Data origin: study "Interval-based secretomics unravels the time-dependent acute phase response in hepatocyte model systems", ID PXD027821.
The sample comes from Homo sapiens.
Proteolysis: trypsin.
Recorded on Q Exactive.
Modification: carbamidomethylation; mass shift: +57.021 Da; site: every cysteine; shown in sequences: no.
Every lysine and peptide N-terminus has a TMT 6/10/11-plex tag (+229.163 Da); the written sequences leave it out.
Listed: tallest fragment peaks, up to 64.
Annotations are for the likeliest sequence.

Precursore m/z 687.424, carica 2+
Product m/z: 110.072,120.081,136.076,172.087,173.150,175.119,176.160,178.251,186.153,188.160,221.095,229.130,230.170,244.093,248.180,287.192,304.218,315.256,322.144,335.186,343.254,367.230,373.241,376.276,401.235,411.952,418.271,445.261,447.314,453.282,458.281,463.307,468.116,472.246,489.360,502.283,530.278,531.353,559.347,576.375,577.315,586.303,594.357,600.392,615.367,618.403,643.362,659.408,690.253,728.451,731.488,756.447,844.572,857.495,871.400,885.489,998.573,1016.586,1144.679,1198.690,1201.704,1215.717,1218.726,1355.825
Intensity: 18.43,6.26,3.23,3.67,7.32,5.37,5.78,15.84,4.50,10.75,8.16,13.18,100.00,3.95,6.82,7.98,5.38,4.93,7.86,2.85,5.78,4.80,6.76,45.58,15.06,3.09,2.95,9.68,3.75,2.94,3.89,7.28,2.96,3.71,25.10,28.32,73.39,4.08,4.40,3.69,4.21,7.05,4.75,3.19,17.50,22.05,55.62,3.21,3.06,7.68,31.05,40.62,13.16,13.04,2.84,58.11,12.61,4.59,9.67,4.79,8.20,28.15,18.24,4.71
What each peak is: 230.170 -> intact tag; 530.278 -> b3; 885.489 -> b6; 643.362 -> b4; 376.276 -> y1; 756.447 -> b5; 731.488 -> y4; 502.283 -> a3; 489.360 -> y2; 618.403 -> y3; 615.367 -> a4; 401.235 -> b2; 844.572 -> y5; 857.495 -> a6; 998.573 -> b7; 287.192 -> b1; 728.451 -> a5; 373.241 -> a2; 244.093 -> internal NE; 600.392 -> y3-18
Peptide matches:
- GNEILELK	very high
Modifications: only the fixed ones
Molecular formula: C56[13C]8H110N12[15N]2O18
Calculated mass: 1372.8332 Da
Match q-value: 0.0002
Stretches of unproven order: none